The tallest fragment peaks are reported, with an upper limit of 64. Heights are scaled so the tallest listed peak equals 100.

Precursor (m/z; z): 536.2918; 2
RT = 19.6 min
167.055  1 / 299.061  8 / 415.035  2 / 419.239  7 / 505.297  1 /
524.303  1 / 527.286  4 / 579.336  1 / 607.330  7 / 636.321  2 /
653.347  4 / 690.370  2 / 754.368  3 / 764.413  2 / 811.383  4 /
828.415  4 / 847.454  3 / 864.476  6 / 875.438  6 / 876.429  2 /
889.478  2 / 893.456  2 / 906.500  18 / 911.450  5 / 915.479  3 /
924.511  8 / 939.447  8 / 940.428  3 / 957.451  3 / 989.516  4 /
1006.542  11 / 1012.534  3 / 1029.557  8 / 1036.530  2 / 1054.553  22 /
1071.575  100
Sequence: RPGRGEPRF (confidence 0.99)
Mods: none
Theoretical neutral mass: 1070.5734 Da
Mass error: -4.0 ppm
Share of listed intensity explained: 52%
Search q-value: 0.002
Measured neutral mass: 1070.569 Da
Order not shown by the fragments: P2-G5, P7-R8
Ions assigned: 419.239 is y3, 915.479 is y8, 524.303 is b5, 653.347 is b6, 906.500 is b8, 636.321 is b6-NH3, 889.478 is b8-NH3, 527.286 is precursor-H2O++, 1071.575 is precursor

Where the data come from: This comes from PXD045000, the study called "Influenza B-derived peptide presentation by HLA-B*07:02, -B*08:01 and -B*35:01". The sample was sourced from Homo sapiens. Conditions of this sample: strain: C1R.B*07:02; material: B-lymphoblastoid cells; genotype: transfected with HLA-B*07:02; treatment: uninfected; extract: HLA class I peptides immunopurified with W6/32 antibody; fraction: pool 2. Protease treatment was omitted before the peptides were measured. Spectra from Q Exactive.